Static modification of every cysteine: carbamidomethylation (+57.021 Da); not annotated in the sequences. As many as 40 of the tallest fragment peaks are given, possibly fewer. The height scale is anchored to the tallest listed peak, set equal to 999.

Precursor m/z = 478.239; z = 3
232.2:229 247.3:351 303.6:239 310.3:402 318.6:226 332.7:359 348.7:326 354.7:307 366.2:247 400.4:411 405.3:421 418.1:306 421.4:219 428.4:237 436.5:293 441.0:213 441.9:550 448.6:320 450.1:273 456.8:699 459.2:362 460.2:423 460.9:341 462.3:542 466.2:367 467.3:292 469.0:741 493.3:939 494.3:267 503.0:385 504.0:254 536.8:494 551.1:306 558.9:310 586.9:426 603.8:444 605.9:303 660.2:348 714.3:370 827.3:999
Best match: LNGHEIYLCTGR - 0.99
Modifications: only the fixed ones
Chemical formula: C61H97N19O19S
Calculated monoisotopic mass: 1431.6929 Da
Share of listed intensity explained: 30%
Bond coverage: 7 of 11
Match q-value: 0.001
From protein: Cof subfamily protein (Haloacid dehalogenase superfamily) (C8U37_1161, A0A2T5IFP3)
Species: Trichococcus patagoniensis
Order taken from the database: G3-E5, C9-T10, G11-R12
Peak identities: [(232.2, "y2"), (303.6, "y5²⁺"), (332.7, "b6²⁺"), (441.9, "y7²⁺"), (493.3, "y4"), (494.3, "y4 M+1"), (551.1, "b5"), (603.8, "y10²⁺"), (660.2, "y11²⁺"), (827.3, "b7")]

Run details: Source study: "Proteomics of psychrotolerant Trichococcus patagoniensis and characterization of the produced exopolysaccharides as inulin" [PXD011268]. Taxonomy: Trichococcus patagoniensis. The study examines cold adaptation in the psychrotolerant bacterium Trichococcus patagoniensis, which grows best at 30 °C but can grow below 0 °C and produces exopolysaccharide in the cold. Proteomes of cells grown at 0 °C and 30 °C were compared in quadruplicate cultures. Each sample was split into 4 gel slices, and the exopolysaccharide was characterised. enzyme=trypsin. For these measurements the instrument was LTQ Orbitrap and fragmentation was done by CID. Low-resolution MS/MS; allow 0.5 m/z on fragment masses.